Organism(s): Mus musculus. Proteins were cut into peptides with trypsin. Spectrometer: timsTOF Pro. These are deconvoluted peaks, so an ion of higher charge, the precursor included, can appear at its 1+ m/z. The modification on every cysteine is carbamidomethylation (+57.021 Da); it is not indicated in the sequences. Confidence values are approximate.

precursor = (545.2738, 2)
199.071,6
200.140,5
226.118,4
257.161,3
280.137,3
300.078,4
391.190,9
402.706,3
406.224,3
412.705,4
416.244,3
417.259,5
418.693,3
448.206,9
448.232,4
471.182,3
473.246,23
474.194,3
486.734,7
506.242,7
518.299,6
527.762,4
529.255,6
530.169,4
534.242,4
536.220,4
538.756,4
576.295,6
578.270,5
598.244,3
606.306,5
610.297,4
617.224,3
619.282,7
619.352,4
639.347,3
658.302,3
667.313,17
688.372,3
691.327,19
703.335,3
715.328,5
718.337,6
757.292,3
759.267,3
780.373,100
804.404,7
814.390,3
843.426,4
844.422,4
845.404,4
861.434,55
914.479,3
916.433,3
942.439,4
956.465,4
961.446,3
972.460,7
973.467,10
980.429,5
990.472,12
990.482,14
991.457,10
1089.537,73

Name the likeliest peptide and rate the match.
VEGLDKDGEK (confidence 0.99)

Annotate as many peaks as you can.
- 280.137: y5-NH3++
- 402.706: y7++
- 448.206: y4
- 486.734: y9-H2O++
- 576.295: y5
- 691.327: y6
- 804.404: y7
- 814.390: b8
- 843.426: y8-H2O
- 861.434: y8
- 972.460: y9-H2O
- 990.472: y9
- 1089.537: precursor